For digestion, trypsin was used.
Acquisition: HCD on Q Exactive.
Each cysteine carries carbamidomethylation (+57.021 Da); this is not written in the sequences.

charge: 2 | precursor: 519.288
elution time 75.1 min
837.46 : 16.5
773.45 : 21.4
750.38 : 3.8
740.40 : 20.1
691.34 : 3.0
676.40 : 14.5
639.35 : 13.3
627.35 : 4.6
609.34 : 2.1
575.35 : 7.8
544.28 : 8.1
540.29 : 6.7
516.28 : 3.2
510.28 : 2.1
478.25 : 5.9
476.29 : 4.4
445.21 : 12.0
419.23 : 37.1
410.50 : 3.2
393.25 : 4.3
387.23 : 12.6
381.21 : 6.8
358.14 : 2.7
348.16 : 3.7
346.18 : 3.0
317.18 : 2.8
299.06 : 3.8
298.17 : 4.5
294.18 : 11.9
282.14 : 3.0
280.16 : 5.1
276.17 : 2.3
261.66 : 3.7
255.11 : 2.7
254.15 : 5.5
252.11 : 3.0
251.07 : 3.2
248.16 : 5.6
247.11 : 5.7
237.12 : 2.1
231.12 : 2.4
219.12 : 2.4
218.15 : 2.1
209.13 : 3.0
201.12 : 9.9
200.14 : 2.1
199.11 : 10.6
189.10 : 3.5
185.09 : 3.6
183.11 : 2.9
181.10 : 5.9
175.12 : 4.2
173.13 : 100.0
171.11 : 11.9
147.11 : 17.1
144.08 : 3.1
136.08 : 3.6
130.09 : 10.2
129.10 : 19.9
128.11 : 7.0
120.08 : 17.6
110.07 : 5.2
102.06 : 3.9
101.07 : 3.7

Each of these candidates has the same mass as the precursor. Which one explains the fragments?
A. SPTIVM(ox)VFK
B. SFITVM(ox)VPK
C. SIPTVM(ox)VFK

Candidate C, SIPTVM(ox)VFK. Matches among the b and y ions: 6 for A, 1 for B and 10 for C.

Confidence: high, 99%
Annotated peaks: 173.13 a2 | 419.23 y7++ | 773.45 y7-CH4SO | 740.40 y6 | 129.10 y1-H2O | 120.08 immonium F | 147.11 y1 | 837.46 y7 | 676.40 y6-CH4SO | 639.35 y5 | 387.23 y7-CH4SO++ | 445.21 internal-PTVM(ox) | 294.18 y2 | 171.11 internal-PT-CO | 199.11 internal-PT | 130.09 y1-NH3 | 201.12 b2 | 544.28 internal-PTVM(ox)V | 575.35 y5-CH4SO | 381.21 b4-H2O | 540.29 y4 | 181.10 internal-PT-H2O | 247.11 internal-VM(ox) | 280.16 b3-H2O | 298.17 b3 | 476.29 y4-CH4SO | 393.25 y3 | 348.16 internal-TVM(ox) | 346.18 internal-VM(ox)V | 691.34 internal-PTVM(ox)VF | 183.11 b2-H2O | 219.12 internal-VM(ox)-CO | 276.17 y2-H2O | 510.28 p-H2O++